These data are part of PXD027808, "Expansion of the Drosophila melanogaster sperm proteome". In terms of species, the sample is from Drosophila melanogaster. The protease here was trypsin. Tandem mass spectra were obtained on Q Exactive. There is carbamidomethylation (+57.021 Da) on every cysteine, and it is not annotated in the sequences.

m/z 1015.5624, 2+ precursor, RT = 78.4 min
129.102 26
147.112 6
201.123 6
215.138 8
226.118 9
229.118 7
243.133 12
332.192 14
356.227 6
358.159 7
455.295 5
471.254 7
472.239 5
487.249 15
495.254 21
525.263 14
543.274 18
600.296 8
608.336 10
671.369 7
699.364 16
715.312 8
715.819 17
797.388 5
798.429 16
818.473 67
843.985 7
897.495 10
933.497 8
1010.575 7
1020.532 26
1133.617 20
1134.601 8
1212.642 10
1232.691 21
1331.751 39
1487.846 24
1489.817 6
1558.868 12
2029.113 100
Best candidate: DLDKAGVVVLSDPLLYGQK (very high, 99%)
Modified residues: none
Molecular formula: C92H152N22O29
Matched intensity: 68%
Bond coverage: 15 of 18
Source protein: Cytosol aminopeptidase (S-Lap7, Q500X4)
Taxon: Drosophila melanogaster
Assigned peaks: 818.473 = y7+ | 1331.751 = y12+ | 1020.532 = y9+ | 129.102 = y1-H2O+ | 1487.846 = y14+ | 1232.691 = y11+ | 495.254 = y4+ | 1133.617 = y10+ | 543.274 = b5+ | 699.364 = b7+ | 798.429 = b8+ | 525.263 = b5-H2O+ | 332.192 = y3+ | 1558.868 = y15+ | 897.495 = b9+ | 608.336 = y5+ | 1212.642 = b12+ | 600.296 = b6+ | 933.497 = y8+ | 843.985 = y16++ | 671.369 = a7+ | 1010.575 = b10+ | 229.118 = b2+ | 147.112 = y1+ | 201.123 = a2+ | 356.227 = internal KAGV | 472.239 = b4+